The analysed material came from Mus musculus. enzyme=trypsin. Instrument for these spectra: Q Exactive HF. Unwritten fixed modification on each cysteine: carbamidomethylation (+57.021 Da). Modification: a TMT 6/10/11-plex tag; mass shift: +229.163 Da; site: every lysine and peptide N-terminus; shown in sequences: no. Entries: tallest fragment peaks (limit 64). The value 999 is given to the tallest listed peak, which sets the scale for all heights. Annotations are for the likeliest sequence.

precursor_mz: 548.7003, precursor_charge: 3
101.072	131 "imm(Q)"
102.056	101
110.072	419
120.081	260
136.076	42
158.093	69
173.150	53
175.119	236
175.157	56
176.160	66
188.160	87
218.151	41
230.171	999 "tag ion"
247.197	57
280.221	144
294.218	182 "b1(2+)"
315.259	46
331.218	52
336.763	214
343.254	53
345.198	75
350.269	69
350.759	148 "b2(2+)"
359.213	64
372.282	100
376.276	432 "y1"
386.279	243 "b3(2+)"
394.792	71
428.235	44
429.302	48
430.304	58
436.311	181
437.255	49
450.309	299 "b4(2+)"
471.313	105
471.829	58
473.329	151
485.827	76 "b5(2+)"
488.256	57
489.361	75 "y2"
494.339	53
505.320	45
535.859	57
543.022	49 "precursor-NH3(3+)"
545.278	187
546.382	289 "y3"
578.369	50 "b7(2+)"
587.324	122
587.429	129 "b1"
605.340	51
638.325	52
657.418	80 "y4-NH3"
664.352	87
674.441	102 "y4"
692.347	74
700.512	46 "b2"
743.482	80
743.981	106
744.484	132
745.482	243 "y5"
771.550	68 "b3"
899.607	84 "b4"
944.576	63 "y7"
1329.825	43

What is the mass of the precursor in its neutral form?
1643.079 Da, which is the difference m/z − 1.00728 multiplied by 3.

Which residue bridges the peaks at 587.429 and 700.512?
Between the peaks lies a gap of 113.083, matching leucine or isoleucine (L/I), for which the residue mass is 113.084.

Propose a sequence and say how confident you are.
KIAQAQGLK
Assignment confidence: 0.99
Next best: none close

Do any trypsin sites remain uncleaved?
1, namely after K1.

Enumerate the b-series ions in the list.
b1, b2, b3, b4, b5 and b7.

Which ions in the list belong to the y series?
y1, y2, y3, y4, y5 and y7.

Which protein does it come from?
Adenosine 5'-monophosphoramidase HINT2 (Hint2, Q9D0S9), residues 120 to 128.